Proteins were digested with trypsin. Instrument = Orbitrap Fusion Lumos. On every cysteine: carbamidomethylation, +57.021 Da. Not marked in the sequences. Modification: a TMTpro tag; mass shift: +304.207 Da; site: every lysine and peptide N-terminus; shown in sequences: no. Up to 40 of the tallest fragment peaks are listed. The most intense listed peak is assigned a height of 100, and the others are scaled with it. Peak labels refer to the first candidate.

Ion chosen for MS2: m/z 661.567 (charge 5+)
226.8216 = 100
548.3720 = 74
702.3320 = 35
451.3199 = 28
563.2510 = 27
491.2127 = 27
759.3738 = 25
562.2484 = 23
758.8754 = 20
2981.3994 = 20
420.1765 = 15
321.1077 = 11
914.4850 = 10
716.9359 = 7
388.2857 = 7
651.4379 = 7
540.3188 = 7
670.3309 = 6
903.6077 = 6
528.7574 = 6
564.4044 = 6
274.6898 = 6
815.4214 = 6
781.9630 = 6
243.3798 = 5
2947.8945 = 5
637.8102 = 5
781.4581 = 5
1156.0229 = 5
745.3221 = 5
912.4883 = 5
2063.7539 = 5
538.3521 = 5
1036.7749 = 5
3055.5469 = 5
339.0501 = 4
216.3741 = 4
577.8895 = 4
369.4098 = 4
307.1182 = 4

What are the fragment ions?
702.3320: b9^2+
451.3199: y1
759.3738: b10^2+ M+1
758.8754: b10^2+
716.9359: y7^2+
651.4379: y3
528.7574: b6^2+
564.4044: y2
815.4214: b11^2+
781.9630: y8^2+ M+1
637.8102: b8^2+
781.4581: y8^2+
577.8895: y5^2+

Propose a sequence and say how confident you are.
RGFEM[+15.9949]DFAELLLEDYKASLK (confidence 99%)

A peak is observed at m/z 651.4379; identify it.
The ion at m/z 651.4379 is y3, corresponding to the last 3 residues (SLK), charge 1+.

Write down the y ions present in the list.
y1, y2, y3, y5, y7 and y8.

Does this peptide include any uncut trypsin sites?
2 found, after R1 and K16.